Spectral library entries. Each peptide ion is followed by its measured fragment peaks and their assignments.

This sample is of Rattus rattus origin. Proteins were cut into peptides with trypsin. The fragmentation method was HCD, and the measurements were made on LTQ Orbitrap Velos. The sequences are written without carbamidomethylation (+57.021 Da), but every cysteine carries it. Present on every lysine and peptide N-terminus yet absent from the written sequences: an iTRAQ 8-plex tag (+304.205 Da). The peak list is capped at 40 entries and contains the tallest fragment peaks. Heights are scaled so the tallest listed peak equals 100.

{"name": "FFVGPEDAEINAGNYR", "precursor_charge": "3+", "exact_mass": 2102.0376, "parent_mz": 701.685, "peak_list": {"102.055": [11, "imm E"], "127.087": [17, "internal GP-CO"], "136.076": [16, "imm Y"], "141.094": 10, "143.101": 9, "145.108": 10, "147.109": 9, "155.081": [24, "internal GP"], "158.092": [19, "y1-NH3"], "175.119": [30, "y1"], "186.087": [11, "internal NA"], "199.108": [11, "internal PE-CO"], "201.184": 16, "203.184": 10, "219.194": 9, "227.103": [15, "internal PE"], "284.124": [12, "internal GPE"], "288.119": 20, "305.209": [13, "whole tag"], "321.156": [13, "y2-NH3"], "338.183": [10, "y2"], "342.130": [32, "internal PED"], "376.248": 8, "399.151": [23, "internal GPED"], "424.283": [23, "a1"], "445.120": 8, "447.284": 10, "452.277": [100, "b1"], "509.247": [29, "y4"], "571.351": [38, "a2"], "580.284": [27, "y5"], "599.347": [79, "b2"], "670.419": [14, "a3"], "677.301": [15, "y6-NH3"], "688.426": 14, "694.327": [51, "y6"], "698.414": [36, "b3"], "755.436": [28, "b4"], "807.412": [28, "y7"], "936.454": [12, "y8"]}}
Conf.: 99%